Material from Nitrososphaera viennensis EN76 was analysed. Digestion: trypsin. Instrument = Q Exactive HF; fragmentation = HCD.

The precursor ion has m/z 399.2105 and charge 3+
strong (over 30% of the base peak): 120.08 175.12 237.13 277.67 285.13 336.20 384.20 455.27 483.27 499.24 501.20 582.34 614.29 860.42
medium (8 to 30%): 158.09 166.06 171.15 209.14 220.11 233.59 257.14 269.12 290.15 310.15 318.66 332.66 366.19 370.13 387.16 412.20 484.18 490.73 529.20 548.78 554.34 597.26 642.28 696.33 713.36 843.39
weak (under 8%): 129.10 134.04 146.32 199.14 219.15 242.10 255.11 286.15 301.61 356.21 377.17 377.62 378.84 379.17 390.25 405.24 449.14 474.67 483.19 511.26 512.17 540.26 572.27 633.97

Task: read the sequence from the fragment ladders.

The 3+ precursor ion, m/z 399.2105, has neutral mass 1194.610 Da.

y ions, from the C-terminus, starting at water plus a proton (19.018):
y1 175.12: +156.10 = R
y2 290.15: +115.03 = D
y3 387.16: +97.01 = N(-17.03)
y4 501.20: +114.04 = N
y5 614.29: +113.09 = L/I
y6 713.36: +99.07 = V
y7 860.42: +147.06 = F
Spacing between the final y ion and MH+: 335.20 = residues not identified by this step

b ions in order from the N-terminus, measured from a proton (1.007):
b2 199.14: +198.13 = a gap consistent with V + V
b3 336.20: +137.06 = H
b4 483.27: +147.07 = F
b5 582.34: +99.07 = V

Partial sequence: (198.13 Da)HFVLNN[Ammonia-loss]DR. L stands for leucine or isoleucine, which have the same mass.

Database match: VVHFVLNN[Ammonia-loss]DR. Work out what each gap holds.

198.13: VV, 198.137 by calculation
The peptide's calculated mass is 1194.615 Da.

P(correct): 0.85
Explained peaks: 120.08 = Imm-F | 158.09 = y1-NH3 | 171.15 = a2 | 175.12 = y1 | 199.14 = b2 | 209.14 = internal-VH-CO | 237.13 = internal-VH | 242.10 = y4-H2O^2 | 257.14 = internal-HF-CO | 285.13 = internal-HF | 290.15 = y2 | 336.20 = b3 | 366.19 = y9^3 | 370.13 = y3-NH3 | 384.20 = internal-VHF | 387.16 = y3 | 405.24 = b7^2 | 455.27 = a4 | 483.19 = y4-H2O | 483.27 = b4 | 484.18 = y4-NH3 | 490.73 = y8-NH3^2 | 499.24 = y8^2 | 501.20 = y4 | 540.26 = y9-NH3^2 | 548.78 = y9^2 | 554.34 = a5 | 582.34 = b5 | 597.26 = y5-NH3 | 614.29 = y5 | 696.33 = y6-NH3 | 713.36 = y6 | 843.39 = y7-NH3 | 860.42 = y7